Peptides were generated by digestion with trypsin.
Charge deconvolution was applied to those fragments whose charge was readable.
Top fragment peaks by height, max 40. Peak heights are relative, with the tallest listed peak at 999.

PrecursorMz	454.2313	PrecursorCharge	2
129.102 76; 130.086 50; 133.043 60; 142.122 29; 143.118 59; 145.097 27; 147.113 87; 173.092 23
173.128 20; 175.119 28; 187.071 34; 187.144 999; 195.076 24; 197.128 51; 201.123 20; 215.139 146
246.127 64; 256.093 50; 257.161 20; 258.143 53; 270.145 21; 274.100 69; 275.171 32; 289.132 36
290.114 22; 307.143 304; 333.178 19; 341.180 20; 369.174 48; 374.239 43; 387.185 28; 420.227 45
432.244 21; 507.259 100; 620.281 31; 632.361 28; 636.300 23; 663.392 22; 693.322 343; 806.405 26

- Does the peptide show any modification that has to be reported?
  Yes, this peptide has carbamidomethylation on C7.

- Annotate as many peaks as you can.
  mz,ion
147.11,y1 +K
307.14,y2 +C[Carbamidomethyl]
420.23,y3 +L
507.26,y4 +S
636.30,y5 +E
693.32,y6 +G
806.41,y7 +L
215.14,b2 +TL
129.10,y1-H2O
130.09,y1-NH3
289.13,y2-H2O
290.11,y2-NH3
197.13,b2-H2O
187.14,a2
173.13,int(SL-CO)
187.07,int(GE)
201.12,int(SL)
387.19,int(LGES)
133.04,C(cam) immonium

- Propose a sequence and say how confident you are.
  TLGESLC[Carbamidomethyl]K
Confidence in the match: 0.99

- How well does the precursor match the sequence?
  The theoretical m/z is 454.2313, which gives an error of 0.0 ppm.

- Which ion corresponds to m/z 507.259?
  That's y4 at m/z 507.259, in other words the last 4 residues (SLCK), charge 1+.